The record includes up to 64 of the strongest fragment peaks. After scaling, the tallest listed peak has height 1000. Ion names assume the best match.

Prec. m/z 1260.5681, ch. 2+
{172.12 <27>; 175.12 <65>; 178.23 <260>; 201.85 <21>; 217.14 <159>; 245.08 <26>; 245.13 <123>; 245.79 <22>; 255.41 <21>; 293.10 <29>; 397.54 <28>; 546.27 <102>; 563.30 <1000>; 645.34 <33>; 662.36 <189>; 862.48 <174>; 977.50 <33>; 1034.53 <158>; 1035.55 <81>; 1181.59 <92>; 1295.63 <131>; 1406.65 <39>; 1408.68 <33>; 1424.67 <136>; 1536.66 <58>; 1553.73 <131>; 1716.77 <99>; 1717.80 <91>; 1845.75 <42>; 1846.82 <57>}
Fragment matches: 175.12 [y_1], 563.30 [y_4], 662.36 [y_5], 862.48 [y_7], 977.50 [y_8], 1034.53 [y_9], 1181.59 [y_10], 1295.63 [y_11], 1424.67 [y_12], 1553.73 [y_13], 1716.77 [y_14], 245.13 [b_2], 546.27 [y_4-17], 645.34 [y_5-17], 1406.65 [y_12-18], 217.14 [a_2]
Likeliest peptide: MLLDSDEYEENFGDSIVPYQR, 99%
Mods: none
Molecular formula: C110H162N26O40S
Calculated monoisotopic mass: 2519.1162 Da
Precursor error: +2.1 ppm
Matched intensity: 77%
Cleavage: one end was not made by the enzyme
Order taken from the database: M1-L2, L3-E7, S15-I16, P18-Q20

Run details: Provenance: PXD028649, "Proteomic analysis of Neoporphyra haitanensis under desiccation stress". In terms of species, the sample is from Pyropia haitanensis. Conditions of this sample: material: thalli; treatment: hydrated (control). Protein digestion was performed with trypsin. Instrument: Orbitrap Fusion Lumos, HCD.